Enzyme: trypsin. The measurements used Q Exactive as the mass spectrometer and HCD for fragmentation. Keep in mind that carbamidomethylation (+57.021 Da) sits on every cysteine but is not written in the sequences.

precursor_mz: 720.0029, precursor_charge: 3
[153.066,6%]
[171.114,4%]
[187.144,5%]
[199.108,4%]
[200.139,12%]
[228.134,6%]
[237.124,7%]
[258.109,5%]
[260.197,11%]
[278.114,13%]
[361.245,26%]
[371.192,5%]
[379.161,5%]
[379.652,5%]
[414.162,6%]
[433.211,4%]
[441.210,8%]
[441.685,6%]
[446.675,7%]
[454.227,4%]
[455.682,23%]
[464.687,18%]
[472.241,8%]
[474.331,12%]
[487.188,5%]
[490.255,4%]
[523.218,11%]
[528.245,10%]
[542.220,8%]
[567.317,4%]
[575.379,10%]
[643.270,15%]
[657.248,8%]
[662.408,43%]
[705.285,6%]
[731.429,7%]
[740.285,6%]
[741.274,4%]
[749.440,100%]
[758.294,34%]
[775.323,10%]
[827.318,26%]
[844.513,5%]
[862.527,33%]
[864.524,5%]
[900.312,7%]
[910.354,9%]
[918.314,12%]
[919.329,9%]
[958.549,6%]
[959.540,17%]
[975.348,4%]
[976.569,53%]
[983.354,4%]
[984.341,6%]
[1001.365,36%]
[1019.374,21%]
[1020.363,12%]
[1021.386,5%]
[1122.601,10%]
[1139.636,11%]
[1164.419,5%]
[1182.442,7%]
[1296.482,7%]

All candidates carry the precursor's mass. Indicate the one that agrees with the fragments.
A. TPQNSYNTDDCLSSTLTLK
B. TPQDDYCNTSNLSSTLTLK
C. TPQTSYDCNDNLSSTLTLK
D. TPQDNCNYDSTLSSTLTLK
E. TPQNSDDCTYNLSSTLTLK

Candidate E: TPQNSDDCTYNLSSTLTLK. Matches (b and y ions) = 11 for A, 11 for B, 11 for C, 9 for D and 17 for E.

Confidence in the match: very likely
Next best: PTQNSDDCTYNLSSTLTLK, long shot
Annotated peaks, taking the likeliest candidate:
  171.11 a2
  199.11 b2
  200.14 int NL-CO
  228.13 int NL
  260.20 y2
  278.11 int YN
  361.25 y3
  379.16 int TYN
  441.21 b4
  474.33 y4
  528.25 b5
  542.22 int PQNSD
  575.38 y5
  643.27 b6
  657.25 int PQNSDD
  662.41 y6
  731.43 y7-H2O
  740.29 b7-H2O
  741.27 b7-NH3
  749.44 y7
  758.29 b7
  844.51 y8-H2O
  862.53 y8
  900.31 b8-H2O
  958.55 y9-H2O
  959.54 y9-NH3
  976.57 y9
  1001.37 b9-H2O
  1019.37 b9
  1122.60 y10-NH3
  1139.64 y10
  1164.42 b10-H2O
  1182.44 b10
  1296.48 b11